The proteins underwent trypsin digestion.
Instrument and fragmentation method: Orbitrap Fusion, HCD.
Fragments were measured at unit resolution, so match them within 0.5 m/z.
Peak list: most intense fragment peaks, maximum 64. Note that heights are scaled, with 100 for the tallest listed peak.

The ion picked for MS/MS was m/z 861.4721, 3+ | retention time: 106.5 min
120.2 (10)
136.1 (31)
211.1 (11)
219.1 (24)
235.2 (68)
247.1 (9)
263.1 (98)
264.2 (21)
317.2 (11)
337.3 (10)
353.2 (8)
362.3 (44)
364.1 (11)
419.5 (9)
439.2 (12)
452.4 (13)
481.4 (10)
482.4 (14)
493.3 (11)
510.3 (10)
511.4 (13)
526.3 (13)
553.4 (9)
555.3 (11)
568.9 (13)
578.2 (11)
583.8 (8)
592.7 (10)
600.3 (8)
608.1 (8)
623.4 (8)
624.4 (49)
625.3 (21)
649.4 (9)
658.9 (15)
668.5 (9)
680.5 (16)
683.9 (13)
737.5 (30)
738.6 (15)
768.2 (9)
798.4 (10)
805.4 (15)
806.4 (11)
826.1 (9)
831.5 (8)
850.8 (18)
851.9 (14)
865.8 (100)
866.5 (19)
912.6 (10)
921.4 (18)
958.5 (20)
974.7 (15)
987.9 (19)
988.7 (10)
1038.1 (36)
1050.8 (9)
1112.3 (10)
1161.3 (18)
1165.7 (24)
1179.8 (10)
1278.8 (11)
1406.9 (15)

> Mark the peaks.
865.8  y16^2
263.1  b2
235.2  a2
624.4  y6
362.3  b3
136.1  Imm-Y
737.5  y7
1165.7  y11
625.3  y6 M+1
958.5  y18^2
1406.9  y13
738.6  y7 M+1
482.4  y4
1278.8  y12
120.2  Imm-F
649.4  b6-H2O
1050.8  y10
553.4  y5
831.5  b15^2

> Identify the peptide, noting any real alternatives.
YVVFTGGEPLLQLDEALIAAVHAR
P(correct): 0.99
Alternative assignments: none

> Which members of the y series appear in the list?
y4, y5, y6, y7, y10, y11, y12, y13, y16 and y18.

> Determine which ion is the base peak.
Ion: y16^2. m/z: 865.8. Corresponds to the last 16 residues (PLLQLDEALIAAVHAR), charge 2+.

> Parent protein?
7-carboxy-7-deazaguanine synthase (queE, A0AAX3WIF4), residues 86 to 109.

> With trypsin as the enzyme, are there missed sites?
None present.